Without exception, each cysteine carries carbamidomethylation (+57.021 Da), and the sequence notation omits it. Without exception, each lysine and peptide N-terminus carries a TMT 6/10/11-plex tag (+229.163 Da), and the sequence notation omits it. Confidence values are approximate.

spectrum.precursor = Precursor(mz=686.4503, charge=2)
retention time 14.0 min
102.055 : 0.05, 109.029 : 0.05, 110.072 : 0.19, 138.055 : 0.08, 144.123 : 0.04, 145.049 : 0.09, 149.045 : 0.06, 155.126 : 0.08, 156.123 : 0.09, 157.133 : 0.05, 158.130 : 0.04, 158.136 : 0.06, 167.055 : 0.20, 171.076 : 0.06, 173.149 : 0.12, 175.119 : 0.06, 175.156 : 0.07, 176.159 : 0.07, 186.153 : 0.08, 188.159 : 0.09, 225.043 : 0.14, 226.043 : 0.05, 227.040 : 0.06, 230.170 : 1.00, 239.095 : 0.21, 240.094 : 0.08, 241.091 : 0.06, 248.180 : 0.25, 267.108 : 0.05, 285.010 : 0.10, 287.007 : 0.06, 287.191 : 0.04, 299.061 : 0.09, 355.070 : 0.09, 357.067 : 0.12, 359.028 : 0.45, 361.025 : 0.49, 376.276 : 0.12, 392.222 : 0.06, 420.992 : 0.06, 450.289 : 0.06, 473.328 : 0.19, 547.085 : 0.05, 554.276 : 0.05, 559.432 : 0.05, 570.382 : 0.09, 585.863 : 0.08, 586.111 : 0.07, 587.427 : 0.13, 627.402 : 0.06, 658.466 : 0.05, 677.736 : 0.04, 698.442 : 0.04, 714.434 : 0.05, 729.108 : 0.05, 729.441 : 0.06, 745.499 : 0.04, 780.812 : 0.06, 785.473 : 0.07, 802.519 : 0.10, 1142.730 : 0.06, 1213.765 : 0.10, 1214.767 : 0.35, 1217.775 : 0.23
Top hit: KASGPPK
Reliability: 90%
Modified residues: only the fixed ones | Chemical formula: C54[13C]12H113N12[15N]3O15 | Calculated monoisotopic mass: 1370.8854 Da | Mass error: +0.5 ppm | Matched intensity: 27% | Bond coverage: 6 of 6 | Taxon: Homo sapiens | Stretches of unproven order: none
Ions assigned: [(376.28, "y1"), (473.33, "y2"), (570.38, "y3"), (627.40, "y4"), (714.43, "y5"), (785.47, "y6"), (587.43, "b1"), (658.47, "b2"), (745.50, "b3"), (802.52, "b4"), (450.29, "b5^2+"), (559.43, "a1"), (230.17, "whole tag")]

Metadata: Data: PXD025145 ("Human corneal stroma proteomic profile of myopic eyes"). The sample was sourced from Homo sapiens. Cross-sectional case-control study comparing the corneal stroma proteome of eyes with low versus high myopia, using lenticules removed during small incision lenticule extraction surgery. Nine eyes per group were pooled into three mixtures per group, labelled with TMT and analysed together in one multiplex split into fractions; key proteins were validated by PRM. The sample: run type: fraction series; material: corneal stroma tissue (surgical lenticule); clinical group: myopia; tmt channels: low myopia (3 pools) and high myopia (3 pools); fraction: fraction 14. The proteins underwent trypsin digestion. Which instrument and fragmentation? Q Exactive and HCD.